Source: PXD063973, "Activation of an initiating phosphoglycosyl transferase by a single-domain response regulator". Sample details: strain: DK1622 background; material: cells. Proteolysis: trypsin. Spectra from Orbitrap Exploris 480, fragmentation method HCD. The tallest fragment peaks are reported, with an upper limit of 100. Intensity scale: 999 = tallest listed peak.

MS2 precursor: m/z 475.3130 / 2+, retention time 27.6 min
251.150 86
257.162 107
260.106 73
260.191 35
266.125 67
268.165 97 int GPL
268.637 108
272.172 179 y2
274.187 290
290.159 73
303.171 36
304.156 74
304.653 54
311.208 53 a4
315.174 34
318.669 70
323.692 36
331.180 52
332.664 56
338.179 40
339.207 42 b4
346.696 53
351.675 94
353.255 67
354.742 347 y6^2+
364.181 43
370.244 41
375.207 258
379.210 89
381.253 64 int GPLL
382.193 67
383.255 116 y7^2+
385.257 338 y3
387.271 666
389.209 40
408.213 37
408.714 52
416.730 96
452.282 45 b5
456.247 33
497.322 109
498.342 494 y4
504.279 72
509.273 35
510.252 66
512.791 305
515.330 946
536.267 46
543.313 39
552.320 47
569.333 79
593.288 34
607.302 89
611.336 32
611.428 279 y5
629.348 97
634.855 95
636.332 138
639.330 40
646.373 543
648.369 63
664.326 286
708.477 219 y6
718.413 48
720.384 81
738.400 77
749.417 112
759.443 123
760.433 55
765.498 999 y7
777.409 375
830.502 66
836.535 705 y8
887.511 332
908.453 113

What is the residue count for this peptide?
Residues: 9.

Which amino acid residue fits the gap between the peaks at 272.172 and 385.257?
Observed difference: 113.085. Matching residue: leucine or isoleucine (L/I). Residue mass: 113.084.

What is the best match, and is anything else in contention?
IAGPLLLPR - confident
Likely also present: GPMLHGALMQLVR (3+, m/z 474.93): y2 (274.187) | y3 (387.271) | y4 (515.330) | b5 (536.267) | b6 (593.288) | y5 (646.373) | b7 (664.326) | b8 (777.409) | y8 (887.511) | b9 (908.453)